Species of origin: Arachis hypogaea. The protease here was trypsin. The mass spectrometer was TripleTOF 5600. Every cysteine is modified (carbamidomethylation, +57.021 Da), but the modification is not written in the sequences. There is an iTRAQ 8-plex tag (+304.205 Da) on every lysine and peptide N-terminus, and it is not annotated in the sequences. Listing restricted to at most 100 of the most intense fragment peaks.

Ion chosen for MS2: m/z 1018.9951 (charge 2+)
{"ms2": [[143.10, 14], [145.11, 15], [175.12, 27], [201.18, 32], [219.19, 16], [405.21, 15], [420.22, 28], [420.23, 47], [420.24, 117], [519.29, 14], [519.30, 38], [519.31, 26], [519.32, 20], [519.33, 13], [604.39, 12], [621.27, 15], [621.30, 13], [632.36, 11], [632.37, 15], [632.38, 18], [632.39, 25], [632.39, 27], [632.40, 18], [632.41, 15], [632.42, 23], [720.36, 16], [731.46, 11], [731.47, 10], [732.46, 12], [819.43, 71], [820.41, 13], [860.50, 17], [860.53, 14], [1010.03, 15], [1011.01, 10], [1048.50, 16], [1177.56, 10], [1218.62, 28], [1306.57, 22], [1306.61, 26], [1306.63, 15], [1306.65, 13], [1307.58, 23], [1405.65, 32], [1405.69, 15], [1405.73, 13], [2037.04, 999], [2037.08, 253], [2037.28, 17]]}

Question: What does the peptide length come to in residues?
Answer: Length: 15 residues.

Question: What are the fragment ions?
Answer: y1+ +R 175.12; y3+ +TE 405.21; y6+ +VSE 720.36; y7+ +V 819.43; y9+ +ND 1048.50; y10+ +E 1177.56; y11+ +E 1306.57; y12+ +V 1405.65; b1+ +D 420.24; b2+ +V 519.31; b3+ +L 632.39; b4+ +V 731.46; b5+ +E 860.50; b8+ +END 1218.62; a3+ 604.39; precursor-H2O++ 1010.03; precursor+ 2037.04

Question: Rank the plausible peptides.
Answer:
- DVLVEENDVVSETER [very high, 99%]

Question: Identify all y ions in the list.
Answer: y1, y3, y6, y7, y9, y10, y11 and y12.

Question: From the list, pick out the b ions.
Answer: b1, b2, b3, b4, b5 and b8.

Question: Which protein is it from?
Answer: aspartate kinase (Ahy_A06g029498, A0A445CTJ3), residues 73 to 87; the same sequence is also encoded elsewhere (other genes: 2).

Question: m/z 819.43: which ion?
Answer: m/z 819.43, ion y7+, the last 7 residues (VVSETER), charge 1+.